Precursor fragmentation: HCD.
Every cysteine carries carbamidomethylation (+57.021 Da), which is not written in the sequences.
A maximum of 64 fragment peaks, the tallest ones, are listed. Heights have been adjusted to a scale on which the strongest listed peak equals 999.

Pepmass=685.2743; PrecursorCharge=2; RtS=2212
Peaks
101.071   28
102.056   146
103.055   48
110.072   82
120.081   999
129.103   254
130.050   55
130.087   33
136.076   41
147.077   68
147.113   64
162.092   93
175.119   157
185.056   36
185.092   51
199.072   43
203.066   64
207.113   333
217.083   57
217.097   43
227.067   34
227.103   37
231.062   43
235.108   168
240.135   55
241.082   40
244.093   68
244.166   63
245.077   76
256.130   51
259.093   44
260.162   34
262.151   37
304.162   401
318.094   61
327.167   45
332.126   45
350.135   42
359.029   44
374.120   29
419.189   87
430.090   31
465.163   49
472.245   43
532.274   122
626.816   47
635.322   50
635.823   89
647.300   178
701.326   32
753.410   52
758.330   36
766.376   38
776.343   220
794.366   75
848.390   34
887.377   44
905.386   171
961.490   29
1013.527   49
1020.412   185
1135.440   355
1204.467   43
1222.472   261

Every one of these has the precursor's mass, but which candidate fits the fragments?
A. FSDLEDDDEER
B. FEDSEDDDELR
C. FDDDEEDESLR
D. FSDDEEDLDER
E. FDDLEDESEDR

Answer D: FSDDEEDLDER. b and y ions with a match: 7 for A, 4 for B, 2 for C, 13 for D and 3 for E.

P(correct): 99%
Ion assignments: 120.081 (imm. F), 304.162 (y2), 1135.440 (y9), 207.113 (a2), 1222.472 (y10), 776.343 (y6), 1020.412 (y8), 647.300 (y5), 905.386 (y7), 235.108 (b2), 175.119 (y1), 102.056 (imm. E), 532.274 (y4), 419.189 (y3), 245.077 (internal-DE), 203.066 (internal-SD), 318.094 (internal-SDD), 217.083 (internal-DE-CO), 465.163 (b4), 332.126 (b3-H2O), 259.093 (internal-EE), 887.377 (y7-H2O), 217.097 (b2-H2O), 1204.467 (y10-H2O), 231.062 (internal-DD), 350.135 (b3), 241.082 (internal-EE-H2O), 758.330 (y6-H2O), 185.056 (internal-SD-H2O), 227.067 (internal-DE-H2O), 374.120 (internal-DEE)